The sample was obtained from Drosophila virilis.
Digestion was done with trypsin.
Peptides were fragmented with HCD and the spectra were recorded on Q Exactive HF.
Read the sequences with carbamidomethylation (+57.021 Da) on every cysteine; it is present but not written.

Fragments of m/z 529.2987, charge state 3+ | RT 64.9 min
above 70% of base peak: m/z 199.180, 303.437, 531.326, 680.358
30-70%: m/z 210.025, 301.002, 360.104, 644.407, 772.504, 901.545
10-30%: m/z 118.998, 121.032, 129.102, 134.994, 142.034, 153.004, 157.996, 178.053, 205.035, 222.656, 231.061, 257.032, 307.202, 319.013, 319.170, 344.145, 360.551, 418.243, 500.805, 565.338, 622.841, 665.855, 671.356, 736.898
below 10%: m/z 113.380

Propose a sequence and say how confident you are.
LLDDEVEKILVSGR
Certainty: 99%

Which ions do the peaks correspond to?
a2	199.180
internal DD	231.061
y3	319.170
internal LDD	344.145
internal DDE	360.104
y4	418.243
y9^2+	500.805
y5	531.326
y10^2+	565.338
y11^2+	622.841
y6	644.407
y12-H2O^2+	671.356
y12^2+	680.358
y13^2+	736.898
y7	772.504
y8	901.545

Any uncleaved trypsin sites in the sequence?
1, namely after K8.